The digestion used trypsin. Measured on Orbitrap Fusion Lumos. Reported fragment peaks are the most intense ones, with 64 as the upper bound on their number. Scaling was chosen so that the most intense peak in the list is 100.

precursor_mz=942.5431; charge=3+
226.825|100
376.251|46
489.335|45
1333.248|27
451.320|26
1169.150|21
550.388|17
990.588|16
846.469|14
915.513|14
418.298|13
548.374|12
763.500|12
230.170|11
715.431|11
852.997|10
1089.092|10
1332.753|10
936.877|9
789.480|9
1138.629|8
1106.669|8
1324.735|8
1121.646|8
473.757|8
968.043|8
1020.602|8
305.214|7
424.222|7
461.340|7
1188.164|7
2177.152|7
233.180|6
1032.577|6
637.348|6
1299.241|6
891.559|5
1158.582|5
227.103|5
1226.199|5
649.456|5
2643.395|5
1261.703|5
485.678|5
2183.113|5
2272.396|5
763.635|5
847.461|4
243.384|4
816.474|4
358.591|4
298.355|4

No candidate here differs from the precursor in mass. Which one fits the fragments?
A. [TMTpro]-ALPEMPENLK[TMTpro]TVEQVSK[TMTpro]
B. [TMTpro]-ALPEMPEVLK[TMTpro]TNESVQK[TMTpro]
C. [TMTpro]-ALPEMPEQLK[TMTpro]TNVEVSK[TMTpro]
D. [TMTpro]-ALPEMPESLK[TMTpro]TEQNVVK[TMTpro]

Option D. Looking at matched b and y ions, we get 8 for A, 8 for B, 8 for C and 18 for D.

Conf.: very high, 99%
Explained peaks: int(PE) at 227.103, whole tag at 305.214, b1 at 376.251, y1 at 451.320, a2 at 461.340, b2 at 489.335, y2 at 550.388, y3 at 649.456, b4 at 715.431, y4 at 763.500, b5 at 846.469, b10++ at 852.997, y5 at 891.559, prec-NH3+++ at 936.877, b12++ at 968.043, y12++ at 990.588, y6 at 1020.602, b14++ at 1089.092, y7 at 1121.646, b15++ at 1138.629, y15++ at 1169.150, b16++ at 1188.164